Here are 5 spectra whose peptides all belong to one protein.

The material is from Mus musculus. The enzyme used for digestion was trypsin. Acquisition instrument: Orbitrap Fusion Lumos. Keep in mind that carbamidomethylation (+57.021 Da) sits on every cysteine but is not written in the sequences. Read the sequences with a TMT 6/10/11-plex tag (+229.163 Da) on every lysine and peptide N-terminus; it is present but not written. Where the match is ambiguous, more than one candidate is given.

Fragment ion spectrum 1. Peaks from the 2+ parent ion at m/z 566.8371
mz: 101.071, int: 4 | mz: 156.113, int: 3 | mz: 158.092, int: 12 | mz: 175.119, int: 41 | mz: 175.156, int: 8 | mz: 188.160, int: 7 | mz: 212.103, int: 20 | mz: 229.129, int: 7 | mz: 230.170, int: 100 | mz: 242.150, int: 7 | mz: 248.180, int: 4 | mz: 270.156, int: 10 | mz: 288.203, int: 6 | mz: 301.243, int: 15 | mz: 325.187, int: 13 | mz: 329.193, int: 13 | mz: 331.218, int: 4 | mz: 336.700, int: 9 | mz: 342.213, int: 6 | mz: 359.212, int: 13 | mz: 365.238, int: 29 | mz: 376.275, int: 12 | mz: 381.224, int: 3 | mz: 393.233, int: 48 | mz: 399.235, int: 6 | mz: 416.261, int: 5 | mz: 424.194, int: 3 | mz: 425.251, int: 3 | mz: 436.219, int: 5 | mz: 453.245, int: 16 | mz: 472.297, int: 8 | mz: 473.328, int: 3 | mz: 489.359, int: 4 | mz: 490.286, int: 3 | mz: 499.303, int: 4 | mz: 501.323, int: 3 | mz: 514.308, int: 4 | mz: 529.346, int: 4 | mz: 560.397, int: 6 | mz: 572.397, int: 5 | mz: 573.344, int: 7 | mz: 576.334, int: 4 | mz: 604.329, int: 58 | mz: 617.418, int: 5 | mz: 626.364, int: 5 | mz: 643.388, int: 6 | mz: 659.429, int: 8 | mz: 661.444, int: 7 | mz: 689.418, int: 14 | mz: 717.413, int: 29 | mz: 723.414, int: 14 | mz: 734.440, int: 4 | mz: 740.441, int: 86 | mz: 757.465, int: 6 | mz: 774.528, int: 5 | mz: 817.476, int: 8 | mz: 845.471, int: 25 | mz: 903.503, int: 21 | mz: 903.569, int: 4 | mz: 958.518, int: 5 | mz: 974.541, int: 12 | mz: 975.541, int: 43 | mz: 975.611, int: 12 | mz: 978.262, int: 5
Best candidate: YPNLQLR, 99%
Annotated peaks: 175.12 y1; 288.20 y2; 416.26 y3; 529.35 y4; 643.39 y5; 740.44 y6; 393.23 b1; 490.29 b2; 604.33 b3; 717.41 b4; 845.47 b5; 158.09 y1-NH3; 399.24 y3-NH3; 626.36 y5-NH3; 723.41 y6-NH3; 365.24 a1; 576.33 a3; 689.42 a4; 817.48 a5; 212.10 int(PN); 242.15 int(LQ); 325.19 int(PNL); 453.25 int(PNLQ); 101.07 immonium Q; 230.17 intact tag

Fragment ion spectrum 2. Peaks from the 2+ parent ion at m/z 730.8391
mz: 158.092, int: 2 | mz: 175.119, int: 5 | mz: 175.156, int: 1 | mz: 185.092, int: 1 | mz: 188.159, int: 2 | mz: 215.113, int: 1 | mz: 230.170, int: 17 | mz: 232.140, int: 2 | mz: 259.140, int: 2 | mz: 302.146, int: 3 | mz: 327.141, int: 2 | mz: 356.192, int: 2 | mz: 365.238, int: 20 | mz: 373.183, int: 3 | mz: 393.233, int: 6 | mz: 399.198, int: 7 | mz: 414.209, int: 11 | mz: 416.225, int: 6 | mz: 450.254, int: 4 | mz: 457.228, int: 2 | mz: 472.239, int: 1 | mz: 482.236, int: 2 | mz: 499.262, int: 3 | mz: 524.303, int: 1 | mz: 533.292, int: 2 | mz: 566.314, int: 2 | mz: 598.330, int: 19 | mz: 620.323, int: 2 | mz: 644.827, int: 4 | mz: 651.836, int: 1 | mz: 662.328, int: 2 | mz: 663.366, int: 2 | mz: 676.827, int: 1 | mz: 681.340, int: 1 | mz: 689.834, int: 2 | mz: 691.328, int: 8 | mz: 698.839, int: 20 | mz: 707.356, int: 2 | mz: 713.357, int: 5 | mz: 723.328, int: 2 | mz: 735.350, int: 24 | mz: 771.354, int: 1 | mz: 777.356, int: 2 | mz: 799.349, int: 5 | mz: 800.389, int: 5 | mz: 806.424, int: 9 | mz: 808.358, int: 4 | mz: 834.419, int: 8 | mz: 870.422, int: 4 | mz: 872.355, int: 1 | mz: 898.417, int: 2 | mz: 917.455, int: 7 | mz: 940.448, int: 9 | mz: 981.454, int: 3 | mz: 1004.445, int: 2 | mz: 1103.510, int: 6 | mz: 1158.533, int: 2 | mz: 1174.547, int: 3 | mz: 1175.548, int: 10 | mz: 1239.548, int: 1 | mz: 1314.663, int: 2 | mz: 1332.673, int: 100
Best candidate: YGM(+15.99)SDVM(+15.99)PSGR, 99%
Annotated peaks: 175.12 y1; 232.14 y2; 416.23 y4; 662.33 y6; 777.36 y7; 393.23 b1; 450.25 b2; 799.35 b5; 898.42 b6; 158.09 y1-NH3; 215.11 y2-NH3; 302.15 y3-NH3; 399.20 y4-NH3; 499.26 y5-CH4SO; 598.33 y6-CH4SO; 713.36 y7-CH4SO; 800.39 y8-CH4SO; 1004.45 y10-CH4SO; 533.29 b3-CH4SO; 620.32 b4-CH4SO; 735.35 b5-CH4SO; 834.42 b6-CH4SO; 981.45 b7-CH4SO; 365.24 a1; 771.35 a5; 870.42 a6; 698.84 precursor-CH4SO^2; 230.17 intact tag

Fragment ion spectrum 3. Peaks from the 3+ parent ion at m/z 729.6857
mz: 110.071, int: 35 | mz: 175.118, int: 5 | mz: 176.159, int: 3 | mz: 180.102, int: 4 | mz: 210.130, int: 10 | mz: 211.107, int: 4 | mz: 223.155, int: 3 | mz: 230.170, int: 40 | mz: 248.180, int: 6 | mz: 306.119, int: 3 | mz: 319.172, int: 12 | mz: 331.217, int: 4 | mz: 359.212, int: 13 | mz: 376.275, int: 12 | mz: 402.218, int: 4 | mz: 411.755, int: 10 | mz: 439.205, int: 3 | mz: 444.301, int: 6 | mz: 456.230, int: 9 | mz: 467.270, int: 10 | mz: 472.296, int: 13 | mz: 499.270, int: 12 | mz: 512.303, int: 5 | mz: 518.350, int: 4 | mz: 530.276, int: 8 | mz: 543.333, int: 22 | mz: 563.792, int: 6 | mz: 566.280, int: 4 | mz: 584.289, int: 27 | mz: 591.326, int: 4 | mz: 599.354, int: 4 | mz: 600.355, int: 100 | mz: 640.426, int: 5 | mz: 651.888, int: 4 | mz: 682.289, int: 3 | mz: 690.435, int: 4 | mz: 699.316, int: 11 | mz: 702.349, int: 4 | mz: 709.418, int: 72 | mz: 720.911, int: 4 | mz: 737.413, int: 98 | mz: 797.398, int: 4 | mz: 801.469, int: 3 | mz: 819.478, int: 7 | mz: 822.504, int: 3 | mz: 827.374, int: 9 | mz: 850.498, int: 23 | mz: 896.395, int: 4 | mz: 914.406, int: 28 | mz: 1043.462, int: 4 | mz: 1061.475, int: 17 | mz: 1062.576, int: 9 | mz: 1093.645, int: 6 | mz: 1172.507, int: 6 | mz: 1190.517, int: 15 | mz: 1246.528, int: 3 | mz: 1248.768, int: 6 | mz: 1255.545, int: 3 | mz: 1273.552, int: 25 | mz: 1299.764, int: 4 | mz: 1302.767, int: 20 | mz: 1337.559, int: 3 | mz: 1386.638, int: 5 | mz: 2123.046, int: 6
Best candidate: EIAGHIM(+15.99)EFSQDQHGSR, 99%
Annotated peaks: 175.12 y1; 319.17 y3; 456.23 y4; 584.29 y5; 699.32 y6; 827.37 y7; 914.41 y8; 1061.48 y9; 1190.52 y10; 1337.56 y11; 359.21 b1; 472.30 b2; 543.33 b3; 600.36 b4; 737.41 b5; 850.50 b6; 499.27 b7^2; 563.79 b8^2; 439.21 y4-NH3; 566.28 y5-H2O; 682.29 y6-NH3; 896.40 y8-H2O; 1043.46 y9-H2O; 1172.51 y10-H2O; 1273.55 y11-CH4SO; 1386.64 y12-CH4SO; 1062.58 b8-CH4SO; 331.22 a1; 444.30 a2; 709.42 a5; 822.50 a6; 110.07 immonium H; 230.17 intact tag

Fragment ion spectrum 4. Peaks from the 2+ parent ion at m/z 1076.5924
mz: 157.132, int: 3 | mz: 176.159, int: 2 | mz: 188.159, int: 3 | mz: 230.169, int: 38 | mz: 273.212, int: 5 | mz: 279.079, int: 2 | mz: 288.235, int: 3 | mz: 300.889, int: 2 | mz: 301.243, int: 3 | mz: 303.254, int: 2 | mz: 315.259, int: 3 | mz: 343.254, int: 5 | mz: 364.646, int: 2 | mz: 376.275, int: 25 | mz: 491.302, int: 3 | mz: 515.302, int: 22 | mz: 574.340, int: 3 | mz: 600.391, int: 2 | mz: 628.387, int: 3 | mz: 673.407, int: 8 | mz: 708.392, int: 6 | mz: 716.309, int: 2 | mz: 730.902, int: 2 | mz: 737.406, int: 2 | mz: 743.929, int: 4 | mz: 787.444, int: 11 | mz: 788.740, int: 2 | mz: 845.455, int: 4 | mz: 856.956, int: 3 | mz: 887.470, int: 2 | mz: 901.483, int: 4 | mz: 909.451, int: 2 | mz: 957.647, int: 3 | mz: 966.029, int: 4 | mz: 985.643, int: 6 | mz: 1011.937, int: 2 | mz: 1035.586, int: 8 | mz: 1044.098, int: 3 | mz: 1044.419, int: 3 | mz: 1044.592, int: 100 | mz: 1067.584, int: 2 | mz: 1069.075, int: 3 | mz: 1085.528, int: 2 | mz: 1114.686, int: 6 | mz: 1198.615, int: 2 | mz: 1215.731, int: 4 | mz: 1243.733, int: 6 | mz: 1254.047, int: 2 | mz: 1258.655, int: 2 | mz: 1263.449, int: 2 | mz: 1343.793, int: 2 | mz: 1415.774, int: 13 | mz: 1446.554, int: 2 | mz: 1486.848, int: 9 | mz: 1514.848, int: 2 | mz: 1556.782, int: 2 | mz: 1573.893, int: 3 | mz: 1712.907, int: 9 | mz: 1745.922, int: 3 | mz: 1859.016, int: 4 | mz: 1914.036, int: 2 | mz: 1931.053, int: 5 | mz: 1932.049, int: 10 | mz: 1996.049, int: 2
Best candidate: LGDLKEEGDVM(+15.99)DK, 99%
Annotated peaks: 376.28 y1; 491.30 y2; 737.41 y4; 909.45 y6; 343.25 b1; 515.30 b3; 628.39 b4; 985.64 b5; 1114.69 b6; 1243.73 b7; 1415.77 b9; 708.39 b9^2; 1514.85 b10; 574.34 y3-CH4SO; 673.41 y4-CH4SO; 845.46 y6-CH4SO; 1745.92 y12-CH4SO; 1712.91 b12-CH4SO; 315.26 a1; 600.39 a4; 957.65 a5; 1215.73 a7; 1486.85 a10; 1044.59 precursor-CH4SO^2; 1067.58 precursor-H2O^2; 230.17 intact tag

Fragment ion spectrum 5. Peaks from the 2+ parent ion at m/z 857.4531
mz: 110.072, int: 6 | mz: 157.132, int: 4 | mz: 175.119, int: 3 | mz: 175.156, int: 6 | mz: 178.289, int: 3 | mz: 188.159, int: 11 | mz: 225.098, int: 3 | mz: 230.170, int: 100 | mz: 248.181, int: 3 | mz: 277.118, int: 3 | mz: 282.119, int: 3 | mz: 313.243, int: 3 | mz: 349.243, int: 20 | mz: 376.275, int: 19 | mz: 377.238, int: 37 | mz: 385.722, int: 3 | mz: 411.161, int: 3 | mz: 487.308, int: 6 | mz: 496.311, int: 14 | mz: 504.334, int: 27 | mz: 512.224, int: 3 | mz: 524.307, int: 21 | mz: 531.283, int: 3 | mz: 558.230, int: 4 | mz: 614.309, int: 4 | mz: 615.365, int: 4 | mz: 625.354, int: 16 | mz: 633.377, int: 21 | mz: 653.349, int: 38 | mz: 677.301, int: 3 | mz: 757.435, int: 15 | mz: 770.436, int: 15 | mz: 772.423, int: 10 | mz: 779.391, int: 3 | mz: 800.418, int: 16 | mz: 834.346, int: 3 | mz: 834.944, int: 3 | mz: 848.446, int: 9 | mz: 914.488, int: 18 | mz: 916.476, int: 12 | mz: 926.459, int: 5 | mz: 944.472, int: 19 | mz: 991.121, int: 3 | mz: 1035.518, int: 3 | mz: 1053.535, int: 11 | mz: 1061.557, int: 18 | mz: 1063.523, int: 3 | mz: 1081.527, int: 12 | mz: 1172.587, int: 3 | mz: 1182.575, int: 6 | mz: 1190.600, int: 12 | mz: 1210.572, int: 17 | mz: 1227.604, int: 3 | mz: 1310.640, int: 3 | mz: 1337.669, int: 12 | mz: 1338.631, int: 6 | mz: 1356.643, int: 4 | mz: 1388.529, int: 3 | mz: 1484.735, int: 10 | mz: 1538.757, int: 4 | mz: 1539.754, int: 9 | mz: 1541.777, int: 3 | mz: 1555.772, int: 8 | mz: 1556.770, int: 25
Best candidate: FFEFGSHEQK, 99%
Annotated peaks: 376.28 y1; 504.33 y2; 633.38 y3; 770.44 y4; 914.49 y6; 1061.56 y7; 531.28 y7^2; 1190.60 y8; 1337.67 y9; 377.24 b1; 524.31 b2; 653.35 b3; 800.42 b4; 944.47 b6; 1081.53 b7; 1210.57 b8; 1338.63 b9; 487.31 y2-NH3; 615.37 y3-H2O; 1172.59 y8-H2O; 926.46 b6-H2O; 1063.52 b7-H2O; 349.24 a1; 496.31 a2; 625.35 a3; 772.42 a4; 916.48 a6; 1053.54 a7; 1182.58 a8; 1310.64 a9; 848.45 precursor-H2O^2; 225.10 int(SH); 277.12 int(FE); 282.12 int(GSH); 411.16 int(GSHE); 110.07 immonium H; 230.17 intact tag

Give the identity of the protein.
Pumilio homolog 1 (Pum1, Q80U78).

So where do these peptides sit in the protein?
LGDLKEEGDVMDK (266-278), YGMSDVMPSGR (820-830), YPNLQLR (842-848), EIAGHIMEFSQDQHGSR (849-865), FFEFGSHEQK (906-915).

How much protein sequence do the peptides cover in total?
The peptides cover 58 of the 1189 residues, i.e. 5%.